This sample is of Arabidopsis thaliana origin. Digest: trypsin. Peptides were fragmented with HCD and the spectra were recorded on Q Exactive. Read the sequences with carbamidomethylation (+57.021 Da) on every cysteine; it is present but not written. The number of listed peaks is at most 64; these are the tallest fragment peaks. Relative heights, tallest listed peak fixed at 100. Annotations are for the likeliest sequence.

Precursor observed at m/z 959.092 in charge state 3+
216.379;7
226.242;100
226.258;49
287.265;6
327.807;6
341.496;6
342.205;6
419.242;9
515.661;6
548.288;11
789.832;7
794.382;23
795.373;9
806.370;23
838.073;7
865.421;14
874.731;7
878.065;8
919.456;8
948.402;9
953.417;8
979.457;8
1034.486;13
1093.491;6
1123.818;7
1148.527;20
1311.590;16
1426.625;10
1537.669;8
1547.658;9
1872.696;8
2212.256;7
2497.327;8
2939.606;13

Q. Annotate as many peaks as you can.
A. y(3) = 419.242 | y(4) = 548.288 | b(8) = 794.382 | y(6) = 806.370 | b(9) = 865.421 | y(7) = 919.456 | precursor-NH3^3 = 953.417 | b(10) = 979.457 | y(8) = 1034.486 | b(11) = 1093.491 | y(9) = 1148.527 | y(10) = 1311.590 | y(11) = 1426.625 | y(12)-NH3 = 1537.669 | b(15)-NH3 = 1547.658

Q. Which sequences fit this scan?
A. (-17.03)-QDRPAGSVANNNNQDYNDIEEEMIR
Assignment confidence: 99%
Runners-up: none close

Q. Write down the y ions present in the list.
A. y3, y4, y6, y7, y8, y9, y10 and y11.